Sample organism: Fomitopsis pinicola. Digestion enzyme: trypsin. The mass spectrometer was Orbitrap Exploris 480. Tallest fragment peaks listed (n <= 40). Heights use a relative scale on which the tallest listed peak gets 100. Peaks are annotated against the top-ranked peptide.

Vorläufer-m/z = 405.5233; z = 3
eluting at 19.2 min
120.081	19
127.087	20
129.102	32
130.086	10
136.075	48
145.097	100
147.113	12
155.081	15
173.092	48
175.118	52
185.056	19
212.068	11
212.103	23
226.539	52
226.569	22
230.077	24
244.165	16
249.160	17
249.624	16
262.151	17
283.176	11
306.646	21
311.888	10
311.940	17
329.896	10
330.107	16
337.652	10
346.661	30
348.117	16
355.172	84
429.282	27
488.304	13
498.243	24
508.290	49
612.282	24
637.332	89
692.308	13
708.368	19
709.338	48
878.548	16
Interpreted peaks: 136.08 -> imm Y, 175.12 -> y1, 212.07 -> b2-H2O, 230.08 -> b2, 249.62 -> y4²⁺, 306.65 -> y5²⁺, 346.66 -> y6-NH3²⁺, 355.17 -> y6²⁺, 498.24 -> y4, 612.28 -> y5, 692.31 -> y6-NH3, 709.34 -> y6
Call: DNYLPNHADR
Confidence: 99%
Molecular formula: C51H75N17O18; Share of listed intensity explained: 35%; Bonds covered: 5 of 9; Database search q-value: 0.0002; Protein: Alpha/beta hydrolase fold-3 domain-containing protein (FOMPIDRAFT_1113649, S8EJG8)